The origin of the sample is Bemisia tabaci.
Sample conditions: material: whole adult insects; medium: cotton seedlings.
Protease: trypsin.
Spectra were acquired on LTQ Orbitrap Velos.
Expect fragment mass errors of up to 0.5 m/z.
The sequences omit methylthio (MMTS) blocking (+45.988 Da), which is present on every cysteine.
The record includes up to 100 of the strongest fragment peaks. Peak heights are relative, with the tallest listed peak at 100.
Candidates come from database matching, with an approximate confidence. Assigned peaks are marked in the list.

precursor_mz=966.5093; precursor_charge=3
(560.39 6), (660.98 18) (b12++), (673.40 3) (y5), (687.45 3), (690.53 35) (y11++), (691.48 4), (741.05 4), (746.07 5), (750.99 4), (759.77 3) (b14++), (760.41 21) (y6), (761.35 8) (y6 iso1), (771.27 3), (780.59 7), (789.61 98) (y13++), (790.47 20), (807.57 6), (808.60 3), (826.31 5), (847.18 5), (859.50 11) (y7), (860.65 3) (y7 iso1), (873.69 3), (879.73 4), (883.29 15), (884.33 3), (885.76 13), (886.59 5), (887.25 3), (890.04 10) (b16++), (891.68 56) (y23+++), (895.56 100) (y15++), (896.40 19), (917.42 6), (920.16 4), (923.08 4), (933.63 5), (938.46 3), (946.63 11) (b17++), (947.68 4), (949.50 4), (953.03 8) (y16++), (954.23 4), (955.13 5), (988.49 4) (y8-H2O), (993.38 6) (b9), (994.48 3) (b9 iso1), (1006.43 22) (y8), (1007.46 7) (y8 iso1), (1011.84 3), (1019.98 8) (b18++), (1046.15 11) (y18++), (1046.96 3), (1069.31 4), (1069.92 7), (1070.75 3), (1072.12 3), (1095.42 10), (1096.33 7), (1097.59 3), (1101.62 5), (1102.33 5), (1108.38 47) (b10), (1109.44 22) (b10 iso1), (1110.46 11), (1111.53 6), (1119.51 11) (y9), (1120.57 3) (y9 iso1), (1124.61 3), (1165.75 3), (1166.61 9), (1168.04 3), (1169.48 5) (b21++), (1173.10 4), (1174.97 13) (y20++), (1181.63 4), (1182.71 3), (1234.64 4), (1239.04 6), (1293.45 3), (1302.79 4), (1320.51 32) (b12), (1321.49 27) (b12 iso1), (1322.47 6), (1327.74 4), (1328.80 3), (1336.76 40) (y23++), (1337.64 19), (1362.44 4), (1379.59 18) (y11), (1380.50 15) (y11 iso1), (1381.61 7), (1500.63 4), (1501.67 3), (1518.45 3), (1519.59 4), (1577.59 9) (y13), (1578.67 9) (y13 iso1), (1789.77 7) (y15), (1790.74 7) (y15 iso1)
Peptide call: PKPVKQEGEDPDPTPYLFVSLEQKR
ID confidence: near certain, 99%
Modified residues: none
Chemical formula: C131H205N33O41
Calculated mass: 2896.4971 Da
Explained intensity: 67%
Measured neutral mass: 2896.506 Da